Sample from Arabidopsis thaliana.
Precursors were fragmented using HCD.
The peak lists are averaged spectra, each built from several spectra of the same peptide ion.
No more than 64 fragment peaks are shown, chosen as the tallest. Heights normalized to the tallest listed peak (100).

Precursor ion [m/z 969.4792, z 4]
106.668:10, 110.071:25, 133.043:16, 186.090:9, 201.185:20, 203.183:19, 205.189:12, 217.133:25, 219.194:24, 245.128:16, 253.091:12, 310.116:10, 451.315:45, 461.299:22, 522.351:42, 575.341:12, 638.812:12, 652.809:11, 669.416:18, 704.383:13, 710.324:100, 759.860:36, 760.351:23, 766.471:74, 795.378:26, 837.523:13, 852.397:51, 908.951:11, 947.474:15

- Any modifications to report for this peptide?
  Yes, it has an iTRAQ 8-plex tag on the N-terminus, carbamidomethylation on C20, carbamidomethylation on C24 and an iTRAQ 8-plex tag on K30.

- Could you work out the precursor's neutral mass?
  Using (m/z − 1.00728) × 4, the mass is 3873.888 Da.

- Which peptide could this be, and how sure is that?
  [iTRAQ8plex]-GVNEQDYGHDVANIISNASC[Carbamidomethyl]TTNC[Carbamidomethyl]LAPFAK[iTRAQ8plex] (confidence 99%)

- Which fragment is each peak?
  710.324,b10++
766.471,y4
852.397,b13++
451.315,y1
522.351,y2
759.860,b11++
795.378,b12++
110.071,immonium H
217.133,internal PF-CO
760.351,b11++ isotope
461.299,b2
669.416,y3
245.128,internal PF
133.043,immonium C(cam)
947.474,b6
837.523,y5
704.383,b4
253.091,internal HD
575.341,b3
652.809,b9++
908.951,b14++
310.116,internal GHD
186.090,internal AN

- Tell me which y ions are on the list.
  y1, y2, y3, y4 and y5.

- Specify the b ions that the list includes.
  b2, b3, b4, b6, b9, b10, b11, b12, b13 and b14.

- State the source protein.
  Glyceraldehyde-3-phosphate dehydrogenase GAPB, chloroplastic (GAPB, P25857), residues 216 to 245.